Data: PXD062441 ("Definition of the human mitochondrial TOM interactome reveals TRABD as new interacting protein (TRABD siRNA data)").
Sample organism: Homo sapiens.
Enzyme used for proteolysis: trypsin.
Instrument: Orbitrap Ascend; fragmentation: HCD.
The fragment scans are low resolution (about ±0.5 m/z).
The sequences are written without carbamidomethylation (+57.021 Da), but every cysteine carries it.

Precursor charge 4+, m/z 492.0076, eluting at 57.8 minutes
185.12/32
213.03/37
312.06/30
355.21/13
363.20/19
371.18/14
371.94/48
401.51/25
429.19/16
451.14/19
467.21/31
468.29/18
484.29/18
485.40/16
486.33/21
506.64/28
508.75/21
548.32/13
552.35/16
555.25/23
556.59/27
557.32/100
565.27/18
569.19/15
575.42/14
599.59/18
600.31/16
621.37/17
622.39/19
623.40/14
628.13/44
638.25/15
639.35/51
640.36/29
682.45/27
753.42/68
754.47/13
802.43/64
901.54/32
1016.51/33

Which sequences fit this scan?
GFGHIGIAVPDVYSACK[Label:13C(6)15N(2)]R[Label:13C(6)15N(4)], probability 99%

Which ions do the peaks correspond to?
mz,ion
185.12,y1
552.35,y4
639.35,y5
802.43,y6
901.54,y7
1016.51,y8
508.75,y8(2+)
557.32,y9(2+)
371.94,y9(3+)
682.45,b7
753.42,b8
621.37,y5-18
622.39,y5-17
548.32,y9-18(2+)
371.18,a4
484.29,a5
754.47,b8 M+1